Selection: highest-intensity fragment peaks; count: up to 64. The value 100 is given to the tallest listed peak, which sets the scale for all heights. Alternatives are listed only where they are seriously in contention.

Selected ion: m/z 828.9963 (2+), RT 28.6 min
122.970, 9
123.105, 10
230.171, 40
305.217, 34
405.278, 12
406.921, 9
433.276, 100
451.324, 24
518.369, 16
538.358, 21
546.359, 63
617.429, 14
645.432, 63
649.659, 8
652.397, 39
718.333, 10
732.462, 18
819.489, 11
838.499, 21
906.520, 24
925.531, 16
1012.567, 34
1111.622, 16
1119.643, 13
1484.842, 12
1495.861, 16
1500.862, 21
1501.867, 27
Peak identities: y1 +K(tmtpro) 451.324, y2 +S 538.358, y3 +N 652.397, y5 +SV 838.499, y6 +S 925.531, y7 +S 1012.567, y8 +V 1111.622, b1 +(tmtpro)-Q 433.276, b2 +L 546.359, b3 +V 645.432, b4 +S 732.462, b5 +S 819.489, b6 +S 906.520, b8 +VN 1119.643, a1 405.278, a2 518.369, a3 617.429, whole tag 305.217
Candidate: (tmtpro)-QLVSSSVNSK(tmtpro), confident
Mods: a TMTpro tag on the N-terminus and a TMTpro tag on K10
Chemical formula: C59[13C]14H127N15[15N]4O23
Calculated mass: 1655.9703 Da
Precursor error: +4.7 ppm
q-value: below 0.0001
From protein: Cdc42 effector protein 4 (Cdc42ep4, Q9JM96)
Stretches of unproven order: none

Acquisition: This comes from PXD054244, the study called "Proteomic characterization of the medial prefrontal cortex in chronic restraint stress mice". Taxon: Mus musculus. The sample: material: medial prefrontal cortex. Enzyme used for proteolysis: trypsin. Acquisition instrument: Orbitrap Fusion Lumos.